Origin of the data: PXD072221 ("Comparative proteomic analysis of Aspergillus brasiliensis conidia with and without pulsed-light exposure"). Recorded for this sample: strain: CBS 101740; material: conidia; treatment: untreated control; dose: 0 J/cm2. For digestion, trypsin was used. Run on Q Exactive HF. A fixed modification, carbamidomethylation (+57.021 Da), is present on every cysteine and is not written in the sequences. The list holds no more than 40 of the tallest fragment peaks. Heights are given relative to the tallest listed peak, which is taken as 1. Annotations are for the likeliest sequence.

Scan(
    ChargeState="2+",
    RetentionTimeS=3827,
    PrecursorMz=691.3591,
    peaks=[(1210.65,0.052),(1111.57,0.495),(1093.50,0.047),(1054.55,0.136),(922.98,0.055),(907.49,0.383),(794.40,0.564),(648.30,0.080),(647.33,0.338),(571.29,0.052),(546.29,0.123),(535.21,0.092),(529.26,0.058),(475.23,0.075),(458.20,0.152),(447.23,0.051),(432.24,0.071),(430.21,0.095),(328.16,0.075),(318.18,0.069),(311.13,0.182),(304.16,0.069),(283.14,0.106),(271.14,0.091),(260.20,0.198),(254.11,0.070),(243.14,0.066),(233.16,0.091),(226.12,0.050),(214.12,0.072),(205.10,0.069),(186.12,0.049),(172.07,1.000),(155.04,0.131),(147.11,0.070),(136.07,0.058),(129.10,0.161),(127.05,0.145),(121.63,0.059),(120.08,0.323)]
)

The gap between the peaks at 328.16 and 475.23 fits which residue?
The step is 147.07; phenylalanine (F) has residue mass 147.07 and matches it.

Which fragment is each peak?
Imm-F	120.08
y1-H2O	129.10
y1	147.11
b2-NH3	155.04
b2	172.07
internal NV-CO	186.12
internal GF	205.10
internal NV	214.12
a3	243.14
b3-NH3	254.11
y2	260.20
b3	271.14
internal VGF	304.16
b4-NH3	311.13
internal GFI	318.18
b4	328.16
y4	432.24
a5	447.23
b5-NH3	458.20
b5	475.23
y5-NH3	529.26
y5	546.29
b6-NH3	571.29
y6	647.33
y7	794.40
y8	907.49
y9	1054.55
y10	1111.57
y11	1210.65

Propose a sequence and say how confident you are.
GNVGFIFTNGDLK (0.99)

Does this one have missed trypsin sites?
It has none.

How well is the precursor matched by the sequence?
The theoretical value, m/z 691.3592, yields a relative error of -0.1 ppm.

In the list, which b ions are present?
b2, b3, b4 and b5.

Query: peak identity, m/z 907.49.
The peak at m/z 907.49 is the ion y8, which here means the last 8 residues (IFTNGDLK), charge 1+.